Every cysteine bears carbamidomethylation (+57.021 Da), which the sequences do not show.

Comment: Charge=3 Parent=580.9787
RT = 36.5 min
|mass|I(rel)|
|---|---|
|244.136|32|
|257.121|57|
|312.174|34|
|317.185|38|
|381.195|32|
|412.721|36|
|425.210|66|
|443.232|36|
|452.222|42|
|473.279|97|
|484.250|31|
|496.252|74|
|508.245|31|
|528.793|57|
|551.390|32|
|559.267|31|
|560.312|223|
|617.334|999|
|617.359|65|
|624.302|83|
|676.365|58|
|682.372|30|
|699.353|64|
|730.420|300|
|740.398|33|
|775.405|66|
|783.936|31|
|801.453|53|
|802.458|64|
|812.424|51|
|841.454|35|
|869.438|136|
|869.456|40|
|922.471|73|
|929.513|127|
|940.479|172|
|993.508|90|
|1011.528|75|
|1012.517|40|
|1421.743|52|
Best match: GTGGGLAGAGIGAAIGSGVAAR (prob. 0.90)
Modified residues: none
Formula: C72H125N25O25
Calculated mass: 1739.9278 Da
Matched intensity: 72%
Cleavages seen: 9 of 21
Ions assigned:
y5	473.279
y6	560.312
y7	617.334
y8	730.420
y9	801.453
y11	929.513
b6	443.232
b10	699.353
b11	812.424
b12	869.456
b13	940.479
b14	1011.528
b6-H2O	425.210
b7-H2O	496.252
b9-H2O	624.302
b13-H2O	922.471
b14-H2O	993.508
a12	841.454

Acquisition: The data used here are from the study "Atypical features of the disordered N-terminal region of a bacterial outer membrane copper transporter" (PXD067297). The sample was prepared from Caulobacter vibrioides NA1000. Recorded for this sample: strain: NA1000; medium: PYE. Protease used: trypsin. Recorded on timsTOF Pro.